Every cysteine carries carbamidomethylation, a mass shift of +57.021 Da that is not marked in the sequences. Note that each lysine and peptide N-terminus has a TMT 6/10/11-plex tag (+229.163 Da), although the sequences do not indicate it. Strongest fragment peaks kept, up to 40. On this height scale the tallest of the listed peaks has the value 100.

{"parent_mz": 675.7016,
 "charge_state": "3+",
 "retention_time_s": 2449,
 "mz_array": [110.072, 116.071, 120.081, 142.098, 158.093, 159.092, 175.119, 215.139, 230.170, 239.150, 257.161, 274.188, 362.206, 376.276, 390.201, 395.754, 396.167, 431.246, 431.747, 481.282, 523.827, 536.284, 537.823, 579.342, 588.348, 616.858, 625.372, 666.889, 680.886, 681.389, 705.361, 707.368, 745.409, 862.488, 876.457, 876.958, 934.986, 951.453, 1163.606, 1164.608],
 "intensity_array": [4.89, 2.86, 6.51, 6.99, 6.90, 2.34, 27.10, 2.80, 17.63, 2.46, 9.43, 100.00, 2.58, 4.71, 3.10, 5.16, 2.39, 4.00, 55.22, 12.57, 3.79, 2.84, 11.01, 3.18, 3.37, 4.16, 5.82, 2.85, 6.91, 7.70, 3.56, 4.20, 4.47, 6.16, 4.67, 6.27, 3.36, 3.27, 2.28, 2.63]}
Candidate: CKDVLTGQEFDVR (confidence 99%)
PTMs: only the fixed ones
Calculated mass: 2024.0767 Da
Mass error: +3.1 ppm
Backbone bonds with an ion: 10 of 12
Source protein: Glycerol-3-phosphate dehydrogenase, mitochondrial (Gpd2, Q64521)
Protein positions: 270-282
Protein's organism: Mus musculus
Interpreted peaks:
120.081	imm(F)
158.093	y1-17
175.119	y1
215.139	LT internal
230.170	cleaved tag
257.161	y2-17
274.188	y2
362.206	a1
390.201	b1
431.747	b3^2+
481.282	b4^2+
536.284	y4
537.823	b5^2+
579.342	b6-18^2+
588.348	b6^2+
616.858	b7^2+
680.886	b8^2+
681.389	b8^2+ iso1
745.409	b9^2+
862.488	b3
876.457	b11^2+
876.958	b11^2+ iso1
951.453	y8
1163.606	y10
1164.608	y10 iso1

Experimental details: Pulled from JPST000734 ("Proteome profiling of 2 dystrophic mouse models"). Biological source: Mus musculus. The sample: strain: C57BL/6 background; material: tibialis anterior muscle; health: mixed: healthy and Duchenne muscular dystrophy models; time: 16 weeks of age; multiplexed genotypes: wild type, mdx, mdx52 (3 mice each); fraction: IEF fraction 53. Cleavage enzyme: trypsin. MS instrument: Q Exactive | fragmentation: HCD.